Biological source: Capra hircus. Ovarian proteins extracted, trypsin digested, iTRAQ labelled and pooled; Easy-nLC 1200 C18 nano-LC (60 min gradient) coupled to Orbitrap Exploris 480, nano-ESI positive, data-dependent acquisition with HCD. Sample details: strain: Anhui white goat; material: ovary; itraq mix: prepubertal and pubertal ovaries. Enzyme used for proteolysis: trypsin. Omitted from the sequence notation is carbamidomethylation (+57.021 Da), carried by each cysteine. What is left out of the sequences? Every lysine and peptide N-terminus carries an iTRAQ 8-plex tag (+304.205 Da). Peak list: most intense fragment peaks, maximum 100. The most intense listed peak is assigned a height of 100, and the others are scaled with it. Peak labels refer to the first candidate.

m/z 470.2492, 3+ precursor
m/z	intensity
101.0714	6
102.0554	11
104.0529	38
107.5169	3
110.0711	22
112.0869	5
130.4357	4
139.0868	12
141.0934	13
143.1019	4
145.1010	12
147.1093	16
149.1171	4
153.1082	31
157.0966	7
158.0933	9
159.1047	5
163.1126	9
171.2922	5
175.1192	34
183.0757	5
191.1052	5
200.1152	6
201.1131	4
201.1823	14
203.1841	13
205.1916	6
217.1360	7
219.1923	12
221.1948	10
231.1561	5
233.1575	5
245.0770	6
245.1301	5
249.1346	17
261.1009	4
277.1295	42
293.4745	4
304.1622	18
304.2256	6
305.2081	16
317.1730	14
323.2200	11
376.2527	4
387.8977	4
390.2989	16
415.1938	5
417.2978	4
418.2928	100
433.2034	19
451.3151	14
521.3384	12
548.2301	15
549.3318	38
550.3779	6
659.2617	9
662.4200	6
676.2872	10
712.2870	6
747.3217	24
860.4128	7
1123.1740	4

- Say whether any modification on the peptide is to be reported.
  No modification to report.

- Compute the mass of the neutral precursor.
  Evaluating 3 × (m/z − 1.00728) gives 1407.726 Da.

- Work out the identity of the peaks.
  418.2928 = b(1) | 104.0529 = imm(M) | 549.3318 = b(2) | 175.1192 = y(1) | 747.3217 = y(6) | 433.2034 = y(3) | 304.1622 = y(2) | 390.2989 = a(1) | 548.2301 = y(4) | 521.3384 = a(2) | 102.0554 = imm(E) | 676.2872 = y(5) | 158.0933 = y(1)-NH3 | 659.2617 = y(5)-NH3 | 860.4128 = y(7) | 217.1360 = int. ML-CO | 101.0714 = imm(Q) | 662.4200 = b(3) | 245.0770 = int. DE | 112.0869 = imm(R-NH3) | 415.1938 = y(3)-H2O | 245.1301 = int. ML

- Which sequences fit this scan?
  LMLAQDEER [near certain, 99%]

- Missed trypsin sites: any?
  There are none.

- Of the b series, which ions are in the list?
  b1, b2 and b3.

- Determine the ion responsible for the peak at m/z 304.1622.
  The ion y(2) gives the peak at m/z 304.1622; it corresponds to the last 2 residues (ER), charge 1+.

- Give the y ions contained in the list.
  y1, y2, y3, y4, y5, y6 and y7.